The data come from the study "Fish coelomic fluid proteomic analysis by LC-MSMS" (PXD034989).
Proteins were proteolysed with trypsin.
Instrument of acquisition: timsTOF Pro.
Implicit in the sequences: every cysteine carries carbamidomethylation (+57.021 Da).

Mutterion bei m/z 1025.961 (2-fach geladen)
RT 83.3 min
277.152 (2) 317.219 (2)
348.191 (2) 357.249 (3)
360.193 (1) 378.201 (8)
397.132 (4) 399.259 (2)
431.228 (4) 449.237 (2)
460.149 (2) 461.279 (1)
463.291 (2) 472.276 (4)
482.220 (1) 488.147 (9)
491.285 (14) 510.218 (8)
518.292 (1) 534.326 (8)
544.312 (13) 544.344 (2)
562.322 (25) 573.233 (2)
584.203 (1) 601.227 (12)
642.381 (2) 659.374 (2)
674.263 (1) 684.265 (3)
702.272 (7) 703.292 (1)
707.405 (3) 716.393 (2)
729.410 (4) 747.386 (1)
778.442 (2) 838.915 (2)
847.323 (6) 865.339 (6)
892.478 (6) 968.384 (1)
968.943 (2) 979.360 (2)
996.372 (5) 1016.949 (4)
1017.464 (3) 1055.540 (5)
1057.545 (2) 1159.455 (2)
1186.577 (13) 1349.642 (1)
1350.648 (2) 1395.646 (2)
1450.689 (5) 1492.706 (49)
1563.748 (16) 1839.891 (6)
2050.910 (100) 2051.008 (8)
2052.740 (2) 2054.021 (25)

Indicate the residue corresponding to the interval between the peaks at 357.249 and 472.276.
The match is aspartate (D): gap 115.027, residue mass 115.027.

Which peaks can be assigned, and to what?
357.249 = y3; 472.276 = y4; 642.381 = y6; 729.410 = y7; 892.478 = y8; 1055.540 = y9; 1186.577 = y10; 1349.642 = y11; 1450.689 = y12; 488.147 = b4; 601.227 = b5; 702.272 = b6; 865.339 = b7; 996.372 = b8; 684.265 = b6-H2O; 847.323 = b7-H2O; 460.149 = a4; 573.233 = a5; 968.384 = a8; 1016.949 = p-H2O++; 2050.910 = p; 360.193 = internal ITY-H2O; 378.201 = internal ITY; 1350.648 = y11 isotope

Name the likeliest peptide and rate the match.
1) DPDCITYMYYSAVDPIK (prob. 99%)